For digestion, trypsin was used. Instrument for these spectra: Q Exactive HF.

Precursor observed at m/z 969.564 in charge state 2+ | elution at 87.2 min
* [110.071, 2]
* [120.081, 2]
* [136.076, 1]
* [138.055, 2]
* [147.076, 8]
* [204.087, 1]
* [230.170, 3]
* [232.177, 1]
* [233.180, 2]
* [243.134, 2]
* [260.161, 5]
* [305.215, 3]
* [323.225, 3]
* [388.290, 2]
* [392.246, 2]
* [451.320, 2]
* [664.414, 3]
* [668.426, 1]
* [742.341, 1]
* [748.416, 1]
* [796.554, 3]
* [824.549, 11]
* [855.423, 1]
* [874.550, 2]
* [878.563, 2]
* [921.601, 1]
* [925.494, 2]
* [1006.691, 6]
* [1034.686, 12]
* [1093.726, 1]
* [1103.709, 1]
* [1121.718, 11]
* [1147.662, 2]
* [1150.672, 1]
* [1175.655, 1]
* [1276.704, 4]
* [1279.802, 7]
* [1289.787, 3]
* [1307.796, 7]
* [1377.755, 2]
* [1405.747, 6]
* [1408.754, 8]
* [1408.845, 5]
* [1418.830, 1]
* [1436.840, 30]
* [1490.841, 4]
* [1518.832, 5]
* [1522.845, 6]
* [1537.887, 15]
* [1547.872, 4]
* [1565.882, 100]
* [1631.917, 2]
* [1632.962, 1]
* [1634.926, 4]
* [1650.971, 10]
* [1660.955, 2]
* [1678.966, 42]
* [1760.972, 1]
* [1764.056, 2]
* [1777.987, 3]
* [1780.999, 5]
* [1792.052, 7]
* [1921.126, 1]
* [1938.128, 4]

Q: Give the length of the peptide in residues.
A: Number of residues: 11.

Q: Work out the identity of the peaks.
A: y1 (147.076), y2-NH3 (243.134), y2 (260.161), whole tag (305.215), b1 (392.246), int(PISWEE) (742.341), a2 (796.554), b2 (824.549), b3 (921.601), a4 (1006.691), b4 (1034.686), a5 (1093.726), b5-H2O (1103.709), b5 (1121.718), a6 (1279.802), b6-H2O (1289.787), b6 (1307.796), a7 (1408.845), b7-H2O (1418.830), b7 (1436.840), a8 (1537.887), b8-H2O (1547.872), b8 (1565.882), a9 (1650.971), b9-H2O (1660.955), b9 (1678.966), a10 (1764.056), b10 (1792.052), precursor (1938.128)

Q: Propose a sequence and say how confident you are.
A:
1. (+304.21)-SK(+304.21)PISWEELLQ [99%]